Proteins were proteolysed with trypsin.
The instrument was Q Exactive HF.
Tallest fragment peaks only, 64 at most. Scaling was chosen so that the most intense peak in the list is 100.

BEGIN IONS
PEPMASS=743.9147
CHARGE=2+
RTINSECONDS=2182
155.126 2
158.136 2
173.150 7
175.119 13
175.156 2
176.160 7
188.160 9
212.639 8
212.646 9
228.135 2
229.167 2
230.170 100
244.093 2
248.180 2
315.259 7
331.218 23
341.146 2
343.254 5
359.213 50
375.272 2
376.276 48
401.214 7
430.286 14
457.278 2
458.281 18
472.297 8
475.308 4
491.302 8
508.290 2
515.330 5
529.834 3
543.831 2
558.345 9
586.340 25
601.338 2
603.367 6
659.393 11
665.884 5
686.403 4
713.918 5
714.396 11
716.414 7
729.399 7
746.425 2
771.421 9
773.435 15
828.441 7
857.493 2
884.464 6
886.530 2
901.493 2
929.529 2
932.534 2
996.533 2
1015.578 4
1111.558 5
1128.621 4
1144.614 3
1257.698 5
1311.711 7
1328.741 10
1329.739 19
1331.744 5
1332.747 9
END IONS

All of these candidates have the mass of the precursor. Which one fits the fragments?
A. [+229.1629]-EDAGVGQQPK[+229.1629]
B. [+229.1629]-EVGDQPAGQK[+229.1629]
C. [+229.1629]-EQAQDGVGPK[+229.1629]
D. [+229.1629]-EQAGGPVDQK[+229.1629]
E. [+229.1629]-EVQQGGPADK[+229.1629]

E

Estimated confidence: almost certain
Ions assigned: internal-VQ = 228.135; whole tag = 230.170; a1 = 331.218; internal-GPAD = 341.146; b1 = 359.213; y1 = 376.276; a2 = 430.286; b2 = 458.281; y2 = 491.302; a3 = 558.345; b3 = 586.340; y4 = 659.393; a4 = 686.403; b4 = 714.396; y5 = 716.414; b5 = 771.421; y6 = 773.435; b6 = 828.441; y7-NH3 = 884.464; y7 = 901.493; b8 = 996.533; b9 = 1111.558; y9 = 1128.621